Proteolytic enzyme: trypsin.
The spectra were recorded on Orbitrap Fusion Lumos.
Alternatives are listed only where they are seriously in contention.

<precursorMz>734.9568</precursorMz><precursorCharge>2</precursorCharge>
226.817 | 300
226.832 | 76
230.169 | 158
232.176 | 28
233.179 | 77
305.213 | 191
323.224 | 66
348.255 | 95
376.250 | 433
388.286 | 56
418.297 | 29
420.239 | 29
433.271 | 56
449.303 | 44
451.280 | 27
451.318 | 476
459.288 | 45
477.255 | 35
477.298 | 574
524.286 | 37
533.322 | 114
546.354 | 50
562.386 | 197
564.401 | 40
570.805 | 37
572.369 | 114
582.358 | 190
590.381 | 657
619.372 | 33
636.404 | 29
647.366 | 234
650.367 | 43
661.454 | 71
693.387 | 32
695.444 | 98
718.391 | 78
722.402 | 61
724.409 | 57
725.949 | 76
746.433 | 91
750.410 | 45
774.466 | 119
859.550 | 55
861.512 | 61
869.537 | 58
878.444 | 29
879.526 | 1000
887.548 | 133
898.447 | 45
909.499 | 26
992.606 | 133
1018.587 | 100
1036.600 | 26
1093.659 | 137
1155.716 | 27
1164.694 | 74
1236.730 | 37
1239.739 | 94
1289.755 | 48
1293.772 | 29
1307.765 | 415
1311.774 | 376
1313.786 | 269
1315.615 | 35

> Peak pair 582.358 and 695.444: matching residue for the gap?
The peaks are 113.086 apart, matching leucine or isoleucine (L/I) with residue mass 113.084.

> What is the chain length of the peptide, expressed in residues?
8 residues.

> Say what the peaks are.
451.32: y1 +K[TMTpro], 582.36: y2 +M, 695.44: y3 +L, 879.53: y5 +PS, 992.61: y6 +L, 1093.66: y7 +T, 376.25: b1 +[TMTpro]-A, 477.30: b2 +T, 590.38: b3 +L, 774.47: b5 +PS, 887.55: b6 +L, 1018.59: b7 +M, 861.51: y5-H2O, 459.29: b2-H2O, 572.37: b3-H2O, 869.54: b6-H2O, 348.26: a1, 449.30: a2, 562.39: a3, 859.55: a6, 725.95: prec-H2O++, 305.21: intact tag

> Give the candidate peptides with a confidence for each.
- [TMTpro]-ATLPSLMK[TMTpro] (confidence 99%)

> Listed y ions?
y1, y2, y3, y5, y6 and y7.

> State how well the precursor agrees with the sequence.
Error +0.7 ppm vs. calculated m/z 734.9563.